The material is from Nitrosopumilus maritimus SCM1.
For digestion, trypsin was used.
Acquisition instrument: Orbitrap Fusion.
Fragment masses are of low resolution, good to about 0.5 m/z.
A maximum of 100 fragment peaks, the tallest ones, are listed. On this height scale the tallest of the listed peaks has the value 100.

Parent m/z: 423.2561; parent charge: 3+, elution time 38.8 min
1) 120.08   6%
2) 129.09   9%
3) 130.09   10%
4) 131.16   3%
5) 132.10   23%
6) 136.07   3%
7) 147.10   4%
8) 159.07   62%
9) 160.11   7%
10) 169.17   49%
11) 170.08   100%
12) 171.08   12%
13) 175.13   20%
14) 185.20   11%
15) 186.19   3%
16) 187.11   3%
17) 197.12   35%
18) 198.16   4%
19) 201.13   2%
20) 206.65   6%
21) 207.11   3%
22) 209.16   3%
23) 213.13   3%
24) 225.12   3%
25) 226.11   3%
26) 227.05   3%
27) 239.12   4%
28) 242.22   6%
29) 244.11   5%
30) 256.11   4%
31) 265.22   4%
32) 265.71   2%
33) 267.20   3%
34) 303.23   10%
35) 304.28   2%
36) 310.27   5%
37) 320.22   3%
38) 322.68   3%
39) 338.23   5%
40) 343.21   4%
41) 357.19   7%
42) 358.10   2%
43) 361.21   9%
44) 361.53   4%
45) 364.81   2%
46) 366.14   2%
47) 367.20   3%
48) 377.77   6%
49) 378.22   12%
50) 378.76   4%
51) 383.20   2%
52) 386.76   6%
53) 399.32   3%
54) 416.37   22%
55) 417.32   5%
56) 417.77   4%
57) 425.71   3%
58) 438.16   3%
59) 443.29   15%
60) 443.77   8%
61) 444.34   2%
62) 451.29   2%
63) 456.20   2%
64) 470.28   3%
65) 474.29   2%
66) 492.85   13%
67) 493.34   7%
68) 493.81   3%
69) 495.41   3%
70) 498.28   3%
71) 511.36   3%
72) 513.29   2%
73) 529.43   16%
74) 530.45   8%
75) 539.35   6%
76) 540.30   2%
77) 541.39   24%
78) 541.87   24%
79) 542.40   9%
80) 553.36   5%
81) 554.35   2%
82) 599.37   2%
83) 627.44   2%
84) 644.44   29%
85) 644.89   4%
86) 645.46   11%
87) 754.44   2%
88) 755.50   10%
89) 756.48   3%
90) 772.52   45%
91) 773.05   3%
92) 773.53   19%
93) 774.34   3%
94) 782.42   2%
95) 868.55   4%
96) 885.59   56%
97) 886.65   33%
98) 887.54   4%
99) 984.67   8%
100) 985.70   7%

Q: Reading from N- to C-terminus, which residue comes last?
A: It is arginine (R).

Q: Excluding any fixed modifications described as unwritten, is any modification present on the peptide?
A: Modifications to report: none.

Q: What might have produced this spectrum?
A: WPVIQDILKR (firm, 99%)

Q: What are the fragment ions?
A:
159.07,imm W
175.13,y1+
303.23,y2+
361.21,b6-H2O++ or y9+++
378.22,y6-NH3++ or y6-H2O++
383.20,b3+
386.76,y6++
399.32,y3-NH3+
416.37,y3+
417.32,y3+ isotope
443.29,y7++
492.85,y8++
511.36,y4-H2O+
529.43,y4+
541.39,y9++
644.44,y5+
755.50,y6-NH3+
756.48,y6-NH3+ isotope
772.52,y6+
885.59,y7+
886.65,y7+ isotope
984.67,y8+

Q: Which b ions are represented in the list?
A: b3.

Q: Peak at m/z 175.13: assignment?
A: The peak at m/z 175.13 is the ion y1+, which here means the last residue (R), charge 1+.